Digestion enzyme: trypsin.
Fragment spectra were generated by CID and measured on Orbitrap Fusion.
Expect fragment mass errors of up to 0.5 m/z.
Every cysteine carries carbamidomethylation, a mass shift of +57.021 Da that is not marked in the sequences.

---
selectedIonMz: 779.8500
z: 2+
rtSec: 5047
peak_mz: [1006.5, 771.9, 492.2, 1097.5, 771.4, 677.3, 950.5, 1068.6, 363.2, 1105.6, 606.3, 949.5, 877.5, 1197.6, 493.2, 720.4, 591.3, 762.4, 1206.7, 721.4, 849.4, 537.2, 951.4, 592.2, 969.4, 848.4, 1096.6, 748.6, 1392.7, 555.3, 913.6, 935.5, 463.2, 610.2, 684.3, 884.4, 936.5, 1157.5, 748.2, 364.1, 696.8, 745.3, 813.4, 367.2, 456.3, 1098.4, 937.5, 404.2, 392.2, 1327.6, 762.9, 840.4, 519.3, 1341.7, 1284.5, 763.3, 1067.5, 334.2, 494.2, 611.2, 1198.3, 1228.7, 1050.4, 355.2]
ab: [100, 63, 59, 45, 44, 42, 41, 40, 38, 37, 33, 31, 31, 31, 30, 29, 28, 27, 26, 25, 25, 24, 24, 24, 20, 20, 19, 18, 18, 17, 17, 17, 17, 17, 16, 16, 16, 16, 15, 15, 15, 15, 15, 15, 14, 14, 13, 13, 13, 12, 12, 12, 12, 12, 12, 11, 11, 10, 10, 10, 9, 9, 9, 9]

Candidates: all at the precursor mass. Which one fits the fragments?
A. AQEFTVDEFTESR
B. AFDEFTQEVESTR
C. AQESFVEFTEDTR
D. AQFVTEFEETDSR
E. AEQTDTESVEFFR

B
Matched fragment ions of the b and y series: 2 for A, 11 for B, 0 for C, 1 for D and 1 for E.

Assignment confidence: 99%
Annotation: 334.2 is b3+, 363.2 is y3+, 463.2 is b4+, 492.2 is y4+, 591.3 is y5+, 610.2 is b5+, 720.4 is y6+, 848.4 is y7+, 949.5 is y8+, 950.5 is b8-H2O+, 1050.4 is b9-NH3+, 1067.5 is b9+, 1096.6 is y9+